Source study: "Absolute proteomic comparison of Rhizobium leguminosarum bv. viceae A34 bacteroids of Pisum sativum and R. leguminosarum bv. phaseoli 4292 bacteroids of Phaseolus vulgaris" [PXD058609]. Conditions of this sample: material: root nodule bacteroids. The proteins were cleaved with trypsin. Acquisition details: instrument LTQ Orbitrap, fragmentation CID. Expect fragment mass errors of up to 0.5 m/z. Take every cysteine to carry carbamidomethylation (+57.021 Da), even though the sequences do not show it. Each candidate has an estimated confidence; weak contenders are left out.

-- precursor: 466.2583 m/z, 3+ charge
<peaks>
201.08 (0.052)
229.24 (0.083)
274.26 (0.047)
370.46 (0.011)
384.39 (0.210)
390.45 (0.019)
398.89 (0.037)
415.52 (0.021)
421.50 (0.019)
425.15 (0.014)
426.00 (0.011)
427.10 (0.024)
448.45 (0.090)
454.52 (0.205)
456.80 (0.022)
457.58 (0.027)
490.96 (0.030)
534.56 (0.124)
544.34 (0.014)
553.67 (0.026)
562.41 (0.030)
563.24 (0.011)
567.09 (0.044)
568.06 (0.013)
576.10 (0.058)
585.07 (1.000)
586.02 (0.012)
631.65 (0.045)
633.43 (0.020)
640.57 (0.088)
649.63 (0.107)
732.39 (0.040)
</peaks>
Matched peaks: a2+ = 201.08; b2+ = 229.24; y2+ = 274.26; y10-H2O+++ = 384.39; y8++ = 490.96; y9++ = 534.56; b10++ = 562.41; y10++ = 585.07; y11-H2O++ = 640.57; y11++ = 649.63
Call: VETSLQHAKEVR, 99%
Modified residues: none; Formula: C59H101N19O20; Theoretical neutral mass: 1395.7470 Da; Mass error: +4.3 ppm; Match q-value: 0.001; Precursor neutral mass: 1395.753 Da; Stretches of unproven order: L5-E10, V11-R12